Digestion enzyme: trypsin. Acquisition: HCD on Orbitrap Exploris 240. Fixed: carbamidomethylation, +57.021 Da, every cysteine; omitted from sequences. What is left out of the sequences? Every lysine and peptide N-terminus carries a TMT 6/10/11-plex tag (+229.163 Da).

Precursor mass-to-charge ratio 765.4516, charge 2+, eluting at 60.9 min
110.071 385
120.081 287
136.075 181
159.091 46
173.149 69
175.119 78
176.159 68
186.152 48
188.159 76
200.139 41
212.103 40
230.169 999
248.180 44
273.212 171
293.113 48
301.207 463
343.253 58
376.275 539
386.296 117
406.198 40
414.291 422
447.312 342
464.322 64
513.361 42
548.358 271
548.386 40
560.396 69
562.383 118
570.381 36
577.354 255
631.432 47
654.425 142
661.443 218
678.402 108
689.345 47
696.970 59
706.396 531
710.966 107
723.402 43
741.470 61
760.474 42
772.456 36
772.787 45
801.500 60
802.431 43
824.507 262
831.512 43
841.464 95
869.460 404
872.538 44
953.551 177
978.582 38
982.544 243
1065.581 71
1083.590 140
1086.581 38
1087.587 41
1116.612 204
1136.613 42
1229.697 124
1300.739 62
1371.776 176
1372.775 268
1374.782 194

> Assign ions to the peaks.
376.275: y1
447.312: y2
548.358: y3
661.443: y4
824.507: y5
953.551: y6
1116.612: y7
1229.697: y8
301.207: b1
414.291: b2
577.354: b3
706.396: b4
869.460: b5
982.544: b6
1083.590: b7
1065.581: b7-H2O
1136.613: b8-H2O
273.212: a1
386.296: a2
678.402: a4
841.464: a5
293.113: int(YE)
406.198: int(LYE)
136.075: Imm-Y
230.169: intact tag

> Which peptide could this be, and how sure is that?
ALYEYLTAK
Posterior probability: 99%